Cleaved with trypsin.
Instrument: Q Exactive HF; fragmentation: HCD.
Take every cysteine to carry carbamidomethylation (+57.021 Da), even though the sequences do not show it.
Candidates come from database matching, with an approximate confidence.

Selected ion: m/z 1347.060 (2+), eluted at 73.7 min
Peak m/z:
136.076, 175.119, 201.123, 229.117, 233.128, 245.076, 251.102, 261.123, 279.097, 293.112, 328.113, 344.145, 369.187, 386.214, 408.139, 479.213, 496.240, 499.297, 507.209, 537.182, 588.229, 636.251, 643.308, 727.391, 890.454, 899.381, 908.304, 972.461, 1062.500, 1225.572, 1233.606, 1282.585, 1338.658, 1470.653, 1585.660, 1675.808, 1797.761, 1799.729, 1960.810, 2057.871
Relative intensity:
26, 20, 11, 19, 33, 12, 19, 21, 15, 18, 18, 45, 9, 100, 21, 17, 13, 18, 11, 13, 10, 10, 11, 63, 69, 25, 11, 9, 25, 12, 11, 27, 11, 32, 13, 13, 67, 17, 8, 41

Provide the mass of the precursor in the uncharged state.
2692.105 Da, the result of (m/z minus 1.00728) times 2.

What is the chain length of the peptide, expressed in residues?
Number of residues: 23.

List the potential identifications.
VEDYEPYPDDGMGYGDYPMLPNR [confident, 99%]

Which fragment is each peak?
y3	386.214
y7	890.454
y16	1797.761
y6	727.391
b3	344.145
y18	2057.871
int. PY-CO	233.128
y13	1470.653
y11	1282.585
immonium Y	136.076
y9	1062.500
y16++	899.381
int. EDY	408.139
int. PY	261.123
y1	175.119
int. DY-CO	251.102
b2	229.117
y4	499.297
int. YE	293.112
int. PDD	328.113
a4	479.213
int. DY	279.097
int. EDYE	537.182
y14	1585.660
int. ED	245.076
y10	1225.572
b4	507.209
a2	201.123
b5	636.251
int. PYPDD	588.229
y3-NH3	369.187
y17	1960.810